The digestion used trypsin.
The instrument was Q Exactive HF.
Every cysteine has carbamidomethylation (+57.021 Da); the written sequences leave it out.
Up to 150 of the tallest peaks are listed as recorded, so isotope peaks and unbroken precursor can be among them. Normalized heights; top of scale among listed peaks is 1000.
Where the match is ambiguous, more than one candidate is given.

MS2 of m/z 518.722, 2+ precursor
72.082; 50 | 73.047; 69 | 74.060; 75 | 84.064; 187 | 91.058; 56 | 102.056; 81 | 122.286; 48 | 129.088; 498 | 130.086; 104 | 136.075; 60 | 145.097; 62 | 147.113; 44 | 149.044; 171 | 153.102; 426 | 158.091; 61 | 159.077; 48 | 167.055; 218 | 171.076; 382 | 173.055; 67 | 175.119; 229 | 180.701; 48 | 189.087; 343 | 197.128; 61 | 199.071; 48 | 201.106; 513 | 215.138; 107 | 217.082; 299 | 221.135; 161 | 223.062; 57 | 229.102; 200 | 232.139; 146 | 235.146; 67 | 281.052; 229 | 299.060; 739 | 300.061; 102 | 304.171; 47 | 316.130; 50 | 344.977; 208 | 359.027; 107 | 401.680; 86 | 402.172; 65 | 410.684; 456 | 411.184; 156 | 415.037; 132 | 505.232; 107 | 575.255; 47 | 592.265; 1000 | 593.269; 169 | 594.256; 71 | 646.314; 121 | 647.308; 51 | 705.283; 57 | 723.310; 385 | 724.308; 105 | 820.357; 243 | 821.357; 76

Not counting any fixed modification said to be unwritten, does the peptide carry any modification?
Nope.

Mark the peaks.
175.12 y1 +R, 505.23 y4 +NSE, 592.27 y5 +S, 723.31 y6 +M, 820.36 y7 +P, 410.68 y7++, 217.08 b2 +TD, 158.09 y1-NH3, 401.68 y7-H2O++, 402.17 y7-NH3++, 199.07 b2-H2O, 74.06 a1, 189.09 a2, 316.13 int. PMS, 102.06 Imm-E, 411.18 y7++ M+1, 593.27 y5 M+1, 724.31 y6 M+1, 821.36 y7 M+1

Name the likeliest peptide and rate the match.
  TDPMSNSER, 0.99

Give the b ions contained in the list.
b2.